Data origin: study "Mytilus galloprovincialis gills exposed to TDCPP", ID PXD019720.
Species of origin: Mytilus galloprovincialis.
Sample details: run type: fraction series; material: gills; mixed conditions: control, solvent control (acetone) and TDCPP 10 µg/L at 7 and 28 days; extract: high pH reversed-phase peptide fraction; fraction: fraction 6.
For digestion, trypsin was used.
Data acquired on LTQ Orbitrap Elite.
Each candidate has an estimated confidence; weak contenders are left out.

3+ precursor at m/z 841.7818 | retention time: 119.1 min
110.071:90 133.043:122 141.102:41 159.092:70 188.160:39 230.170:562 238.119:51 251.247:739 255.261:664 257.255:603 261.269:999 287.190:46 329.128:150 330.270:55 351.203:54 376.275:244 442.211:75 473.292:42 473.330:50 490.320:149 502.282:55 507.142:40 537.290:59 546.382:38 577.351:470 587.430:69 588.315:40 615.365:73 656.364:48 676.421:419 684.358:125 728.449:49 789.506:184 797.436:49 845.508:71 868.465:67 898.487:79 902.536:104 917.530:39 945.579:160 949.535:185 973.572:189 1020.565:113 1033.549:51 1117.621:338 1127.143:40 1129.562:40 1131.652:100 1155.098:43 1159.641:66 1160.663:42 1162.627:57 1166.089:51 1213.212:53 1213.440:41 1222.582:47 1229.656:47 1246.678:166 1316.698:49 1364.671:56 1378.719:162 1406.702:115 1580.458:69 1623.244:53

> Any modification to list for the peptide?
Yes; a TMT 6/10/11-plex tag on the N-terminus, a TMT 6/10/11-plex tag on K1, carbamidomethylation on C8, carbamidomethylation on C11 and a TMT 6/10/11-plex tag on K16.

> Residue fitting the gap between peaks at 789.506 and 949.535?
Gap of 160.029 observed, consistent with residue mass 160.031 for cysteine (C) with carbamidomethylation.

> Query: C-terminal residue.
It is lysine (K).

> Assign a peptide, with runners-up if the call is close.
[TMT6plex]-K[TMT6plex]EEGAWSC[Carbamidomethyl]PAC[Carbamidomethyl]LVSNK[TMT6plex] (99%)

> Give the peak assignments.
y1 at 376.275, y2 at 490.320, y3 at 577.351, y4 at 676.421, y5 at 789.506, y6 at 949.535, y7 at 1020.565, y8 at 1117.621, y10 at 1364.671, b1 at 587.430, b3 at 845.508, b4 at 902.536, b5 at 973.572, b6 at 1159.641, b7 at 1246.678, b8 at 1406.702, y2-NH3 at 473.292, y7-NH3++ at 502.282, b7-NH3 at 1229.656, a5 at 945.579, a6 at 1131.652, a8 at 1378.719, internal-C[Carbamidomethyl]PA at 329.128, internal-PAC[Carbamidomethyl]L at 442.211, C(cam) immonium at 133.043, W immonium at 159.092, cleaved tag at 230.170

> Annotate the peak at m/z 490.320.
What appears at m/z 490.320 is y2, namely the last 2 residues (NK), charge 1+.

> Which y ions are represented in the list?
y1, y2, y3, y4, y5, y6, y7, y8 and y10.